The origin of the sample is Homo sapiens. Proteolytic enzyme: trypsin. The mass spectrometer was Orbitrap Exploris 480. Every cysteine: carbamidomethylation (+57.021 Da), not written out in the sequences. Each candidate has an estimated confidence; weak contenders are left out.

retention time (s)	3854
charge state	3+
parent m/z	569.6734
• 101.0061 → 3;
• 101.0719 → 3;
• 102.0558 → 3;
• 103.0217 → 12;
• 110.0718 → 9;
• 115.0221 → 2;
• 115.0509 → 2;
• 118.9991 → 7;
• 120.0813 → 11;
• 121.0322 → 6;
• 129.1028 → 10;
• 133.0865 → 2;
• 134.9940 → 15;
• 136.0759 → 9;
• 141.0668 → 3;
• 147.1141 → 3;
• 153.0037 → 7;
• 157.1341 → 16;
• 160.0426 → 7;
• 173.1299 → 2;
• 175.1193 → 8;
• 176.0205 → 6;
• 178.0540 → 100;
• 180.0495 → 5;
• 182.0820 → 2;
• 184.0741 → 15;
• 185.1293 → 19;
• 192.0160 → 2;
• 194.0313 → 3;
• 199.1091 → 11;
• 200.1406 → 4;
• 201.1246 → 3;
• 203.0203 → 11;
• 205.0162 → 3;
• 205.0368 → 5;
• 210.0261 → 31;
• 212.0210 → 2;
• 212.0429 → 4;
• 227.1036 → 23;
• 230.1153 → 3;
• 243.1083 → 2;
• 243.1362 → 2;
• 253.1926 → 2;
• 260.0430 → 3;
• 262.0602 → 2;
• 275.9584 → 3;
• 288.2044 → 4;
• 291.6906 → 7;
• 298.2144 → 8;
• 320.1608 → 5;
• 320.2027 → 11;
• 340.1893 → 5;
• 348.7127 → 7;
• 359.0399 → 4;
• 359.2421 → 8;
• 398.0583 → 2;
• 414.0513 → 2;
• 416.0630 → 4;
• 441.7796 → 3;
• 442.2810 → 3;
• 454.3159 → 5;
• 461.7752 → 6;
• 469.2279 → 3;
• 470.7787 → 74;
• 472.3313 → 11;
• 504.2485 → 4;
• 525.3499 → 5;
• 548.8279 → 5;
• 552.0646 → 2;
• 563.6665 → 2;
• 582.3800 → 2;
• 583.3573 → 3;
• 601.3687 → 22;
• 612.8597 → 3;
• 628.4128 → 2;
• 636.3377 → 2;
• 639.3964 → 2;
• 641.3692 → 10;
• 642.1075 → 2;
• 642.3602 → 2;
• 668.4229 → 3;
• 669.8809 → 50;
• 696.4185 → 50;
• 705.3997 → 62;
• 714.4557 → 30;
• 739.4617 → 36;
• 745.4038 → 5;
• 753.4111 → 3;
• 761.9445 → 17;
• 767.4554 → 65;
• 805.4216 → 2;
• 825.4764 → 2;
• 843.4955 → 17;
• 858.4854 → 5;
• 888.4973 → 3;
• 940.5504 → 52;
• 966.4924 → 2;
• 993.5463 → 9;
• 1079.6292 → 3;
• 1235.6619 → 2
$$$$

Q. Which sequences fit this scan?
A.
1. RALIAGGGAPEIELALR (prob. 99%)

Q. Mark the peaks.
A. y1+ at 175.1193, y2+ at 288.2044, y3+ at 359.2421, y4+ at 472.3313, y5+ at 601.3687, y6+ at 714.4557, y7+ at 843.4955, y8+ at 940.5504, y8++ at 470.7787, b4+ at 454.3159, b5+ at 525.3499, b6+ at 582.3800, b6++ at 291.6906, b7+ at 639.3964, b7++ at 320.2027, b8+ at 696.4185, b8++ at 348.7127, b9+ at 767.4554, b11+ at 993.5463, y5-H2O+ at 583.3573, y8-H2O++ at 461.7752, a8+ at 668.4229, a9+ at 739.4617, precursor-H2O+++ at 563.6665, AGGG internal at 243.1083, ALI internal at 298.2144, PEI internal at 340.1893, PEIE internal at 469.2279, imm. E at 102.0558

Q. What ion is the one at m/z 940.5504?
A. For m/z 940.5504, the assignment is y8+: the last 8 residues (PEIELALR), charge 1+.